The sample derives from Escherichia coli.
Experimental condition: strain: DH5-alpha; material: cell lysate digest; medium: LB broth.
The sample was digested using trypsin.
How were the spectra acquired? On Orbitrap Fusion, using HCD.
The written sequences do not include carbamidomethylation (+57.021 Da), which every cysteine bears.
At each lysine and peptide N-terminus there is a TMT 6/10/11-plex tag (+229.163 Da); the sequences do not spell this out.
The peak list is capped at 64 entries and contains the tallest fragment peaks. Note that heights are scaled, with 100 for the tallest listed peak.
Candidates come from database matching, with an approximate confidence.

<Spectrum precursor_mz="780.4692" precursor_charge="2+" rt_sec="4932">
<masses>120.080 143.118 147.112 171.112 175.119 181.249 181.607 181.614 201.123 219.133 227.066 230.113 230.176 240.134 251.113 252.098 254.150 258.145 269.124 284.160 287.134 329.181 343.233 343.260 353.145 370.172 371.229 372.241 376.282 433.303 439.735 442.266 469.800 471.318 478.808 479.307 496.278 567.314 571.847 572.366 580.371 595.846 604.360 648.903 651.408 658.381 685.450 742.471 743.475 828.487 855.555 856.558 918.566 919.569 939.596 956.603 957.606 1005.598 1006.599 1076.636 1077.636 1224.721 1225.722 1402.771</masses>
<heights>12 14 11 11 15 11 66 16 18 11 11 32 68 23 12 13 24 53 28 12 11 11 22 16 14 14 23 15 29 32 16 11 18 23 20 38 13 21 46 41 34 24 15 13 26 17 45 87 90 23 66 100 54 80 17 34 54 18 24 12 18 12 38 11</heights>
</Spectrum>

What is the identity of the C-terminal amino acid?
Threonine [T].

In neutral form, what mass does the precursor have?
Neutral mass = 2 × (m/z − 1.00728) = 1558.924 Da.

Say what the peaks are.
219.13 [y2 +VT], 343.26 [b1 +L], 471.32 [b2 +Q], 572.37 [b3 +T], 685.45 [b4 +L], 742.47 [b5 +G], 855.56 [b6 +L], 956.60 [b7 +T], 201.12 [y2-H2O], 1224.72 [b10-H2O], 1225.72 [b10-NH3], 240.13 [GTV-H2O internal], 258.15 [GTV internal]

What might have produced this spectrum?
LQTLGLTQGTVVT (confidence 99%)

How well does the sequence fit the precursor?
The calculated m/z equals 780.4639; accordingly, the error equals +6.7 ppm.

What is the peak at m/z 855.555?
Peak at m/z 855.555, assigned b6: the first 6 residues (LQTLGL), charge 1+.

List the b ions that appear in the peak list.
b1, b2, b3, b4, b5, b6 and b7.

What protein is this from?
Phosphocarrier protein HPr (ptsH, P0AA06), residues 50 to 62.